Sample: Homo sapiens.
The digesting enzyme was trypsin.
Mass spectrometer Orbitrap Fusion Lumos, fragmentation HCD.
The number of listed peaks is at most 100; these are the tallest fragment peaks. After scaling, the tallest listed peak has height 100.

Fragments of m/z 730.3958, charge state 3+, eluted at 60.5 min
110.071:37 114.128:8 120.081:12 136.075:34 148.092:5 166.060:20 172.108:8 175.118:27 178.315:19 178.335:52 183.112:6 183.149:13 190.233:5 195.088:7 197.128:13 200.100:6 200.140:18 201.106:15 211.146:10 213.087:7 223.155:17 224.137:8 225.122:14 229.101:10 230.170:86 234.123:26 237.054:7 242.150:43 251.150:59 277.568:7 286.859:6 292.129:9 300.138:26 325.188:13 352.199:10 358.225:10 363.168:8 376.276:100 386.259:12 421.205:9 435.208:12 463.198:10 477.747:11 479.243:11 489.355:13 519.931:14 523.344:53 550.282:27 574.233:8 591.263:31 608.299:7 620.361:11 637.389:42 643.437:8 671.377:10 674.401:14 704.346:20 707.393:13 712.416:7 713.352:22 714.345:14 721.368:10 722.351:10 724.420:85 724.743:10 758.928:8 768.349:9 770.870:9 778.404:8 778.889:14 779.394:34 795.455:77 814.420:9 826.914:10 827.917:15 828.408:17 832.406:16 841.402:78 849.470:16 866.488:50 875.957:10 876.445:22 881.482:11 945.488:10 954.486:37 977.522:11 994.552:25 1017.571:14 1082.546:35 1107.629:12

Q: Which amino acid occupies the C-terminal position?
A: That is lysine (K).

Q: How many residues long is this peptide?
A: Peptide length = 17 residues.

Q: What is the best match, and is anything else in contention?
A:
  IHPMAYQLQLQAASNFK(+229.16), probability 0.99

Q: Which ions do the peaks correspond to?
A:
m/z 110.071: H immonium
m/z 120.081: F immonium
m/z 136.075: Y immonium
m/z 201.106: int. PM-CO
m/z 223.155: a_2
m/z 229.101: int. PM
m/z 230.170: whole tag
m/z 242.150: int. QL
m/z 251.150: b_2
m/z 292.129: int. YQ
m/z 300.138: int. PMA
m/z 363.168: int. AYQ
m/z 376.276: y_1
m/z 421.205: b_7++
m/z 463.198: int. PMAY
m/z 477.747: b_8++
m/z 479.243: b_4
m/z 523.344: y_2
m/z 550.282: b_5
m/z 591.263: int. PMAYQ
m/z 620.361: y_3-NH3
m/z 637.389: y_3
m/z 704.346: int. PMAYQL
m/z 707.393: y_4-NH3
m/z 724.420: y_4
m/z 795.455: y_5
m/z 841.402: b_7
m/z 849.470: y_6-NH3
m/z 866.488: y_6
m/z 954.486: b_8
m/z 977.522: y_7-NH3
m/z 994.552: y_7
m/z 1082.546: b_9
m/z 1107.629: y_8

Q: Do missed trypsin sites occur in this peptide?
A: There are none.